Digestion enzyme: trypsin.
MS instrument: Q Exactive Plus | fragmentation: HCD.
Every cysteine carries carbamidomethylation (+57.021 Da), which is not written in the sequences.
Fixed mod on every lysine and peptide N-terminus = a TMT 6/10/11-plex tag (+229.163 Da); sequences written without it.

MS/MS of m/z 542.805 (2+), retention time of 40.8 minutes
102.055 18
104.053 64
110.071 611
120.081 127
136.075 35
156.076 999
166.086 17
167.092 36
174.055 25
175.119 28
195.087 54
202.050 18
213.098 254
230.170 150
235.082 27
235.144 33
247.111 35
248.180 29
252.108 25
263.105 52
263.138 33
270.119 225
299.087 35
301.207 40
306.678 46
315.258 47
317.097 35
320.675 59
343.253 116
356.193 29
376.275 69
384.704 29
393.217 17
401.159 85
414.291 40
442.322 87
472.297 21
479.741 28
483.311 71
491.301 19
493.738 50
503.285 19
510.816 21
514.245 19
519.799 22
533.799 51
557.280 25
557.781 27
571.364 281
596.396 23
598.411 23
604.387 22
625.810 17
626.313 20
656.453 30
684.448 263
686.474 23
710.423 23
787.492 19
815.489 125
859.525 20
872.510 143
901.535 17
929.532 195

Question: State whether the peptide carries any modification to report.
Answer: No modifications to list.

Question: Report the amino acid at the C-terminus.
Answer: Histidine, i.e. H.

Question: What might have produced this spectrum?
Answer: LVELMGGH, 99%

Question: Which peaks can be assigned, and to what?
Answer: 156.076 y1, 213.098 y2, 270.119 y3, 401.159 y4, 514.245 y5, 343.253 b1, 442.322 b2, 571.364 b3, 684.448 b4, 815.489 b5, 872.510 b6, 929.532 b7, 195.087 y2-H2O, 252.108 y3-H2O, 315.258 a1, 656.453 a4, 787.492 a5, 901.535 a7, 533.799 p-H2O++, 102.055 Imm-E, 104.053 Imm-M, 110.071 Imm-H, 230.170 cleaved tag

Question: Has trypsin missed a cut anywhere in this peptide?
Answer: It has none.

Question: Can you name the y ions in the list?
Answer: y1, y2, y3, y4 and y5.